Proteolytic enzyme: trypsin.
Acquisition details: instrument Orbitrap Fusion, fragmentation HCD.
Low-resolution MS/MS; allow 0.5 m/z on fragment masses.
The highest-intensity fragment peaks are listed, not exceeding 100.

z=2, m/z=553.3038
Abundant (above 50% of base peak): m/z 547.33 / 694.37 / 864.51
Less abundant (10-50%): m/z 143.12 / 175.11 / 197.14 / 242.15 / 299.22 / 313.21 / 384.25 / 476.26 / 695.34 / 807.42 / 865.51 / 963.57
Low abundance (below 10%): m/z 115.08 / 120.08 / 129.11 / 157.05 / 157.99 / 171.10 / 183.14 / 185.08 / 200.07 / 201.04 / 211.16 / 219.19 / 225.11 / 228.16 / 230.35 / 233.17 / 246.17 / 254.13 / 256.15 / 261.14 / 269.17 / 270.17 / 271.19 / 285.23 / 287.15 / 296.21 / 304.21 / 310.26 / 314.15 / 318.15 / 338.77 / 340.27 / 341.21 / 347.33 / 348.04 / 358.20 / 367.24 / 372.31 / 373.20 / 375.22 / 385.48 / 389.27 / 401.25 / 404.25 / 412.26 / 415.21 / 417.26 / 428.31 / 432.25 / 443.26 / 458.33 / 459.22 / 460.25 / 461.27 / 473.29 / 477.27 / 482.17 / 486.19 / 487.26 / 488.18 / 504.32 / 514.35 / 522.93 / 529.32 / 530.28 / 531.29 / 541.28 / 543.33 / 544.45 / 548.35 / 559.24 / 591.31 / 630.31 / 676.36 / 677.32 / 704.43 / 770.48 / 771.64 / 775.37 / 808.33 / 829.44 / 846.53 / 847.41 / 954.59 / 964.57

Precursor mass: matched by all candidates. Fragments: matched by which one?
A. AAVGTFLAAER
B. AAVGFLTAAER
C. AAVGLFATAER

Option C, AAVGLFATAER.

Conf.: 0.99
Peaks accounted for: 175.11 y1 | 304.21 y2 | 375.22 y3 | 476.26 y4 | 547.33 y5 | 694.37 y6 | 807.42 y7 | 404.25 y7 2+ | 864.51 y8 | 963.57 y9 | 143.12 b2 | 242.15 b3 | 299.22 b4 | 412.26 b5 | 287.15 y2-NH3 | 358.20 y3-NH3 | 529.32 y5-H2O | 676.36 y6-H2O | 846.53 y8-H2O | 541.28 b6-H2O | 115.08 a2 | 384.25 a5 | 120.08 immonium F | 477.27 y4 M+1 | 548.35 y5 M+1 | 695.34 y6 M+1 | 808.33 y7 M+1 | 865.51 y8 M+1 | 964.57 y9 M+1